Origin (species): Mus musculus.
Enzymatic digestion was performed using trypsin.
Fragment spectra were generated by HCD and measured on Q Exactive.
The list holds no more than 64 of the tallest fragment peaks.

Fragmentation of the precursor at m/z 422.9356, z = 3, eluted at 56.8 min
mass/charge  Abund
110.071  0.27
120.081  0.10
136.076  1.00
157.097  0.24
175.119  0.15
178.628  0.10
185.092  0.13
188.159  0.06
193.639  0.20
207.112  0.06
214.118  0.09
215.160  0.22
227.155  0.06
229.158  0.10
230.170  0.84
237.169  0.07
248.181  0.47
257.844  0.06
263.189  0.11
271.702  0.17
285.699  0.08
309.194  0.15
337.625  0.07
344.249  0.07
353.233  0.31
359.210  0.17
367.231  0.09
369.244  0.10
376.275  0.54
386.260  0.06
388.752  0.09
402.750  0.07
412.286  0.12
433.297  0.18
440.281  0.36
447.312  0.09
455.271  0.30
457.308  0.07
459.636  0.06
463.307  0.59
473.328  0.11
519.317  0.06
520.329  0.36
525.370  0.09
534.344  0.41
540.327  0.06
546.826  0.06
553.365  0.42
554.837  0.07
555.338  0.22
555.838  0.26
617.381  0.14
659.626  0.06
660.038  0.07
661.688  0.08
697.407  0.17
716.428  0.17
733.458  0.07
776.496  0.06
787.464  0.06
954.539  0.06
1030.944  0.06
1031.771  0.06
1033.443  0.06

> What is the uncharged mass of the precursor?
1265.785 Da, found by subtracting 1.00728 from the m/z and multiplying the difference by 3.

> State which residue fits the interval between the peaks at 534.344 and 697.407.
The residue matching the gap of 163.063 is tyrosine (Y), residue mass 163.063.

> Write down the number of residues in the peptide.
Number of residues: 7.

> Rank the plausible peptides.
  (+229.16)-RAIYASK(+229.16): almost certain

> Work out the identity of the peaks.
136.076 [imm Y]; 193.639 [b1(2+)]; 229.158 [b2(2+)]; 230.170 [intact tag]; 285.699 [b3(2+)]; 367.231 [b4(2+)]; 376.275 [y1]; 402.750 [b5(2+)]; 440.281 [b2-NH3]; 457.308 [b2]; 463.307 [y2]; 534.344 [y3]; 553.365 [b3-NH3]; 697.407 [y4]; 716.428 [b4-NH3]; 733.458 [b4]; 787.464 [b5-NH3]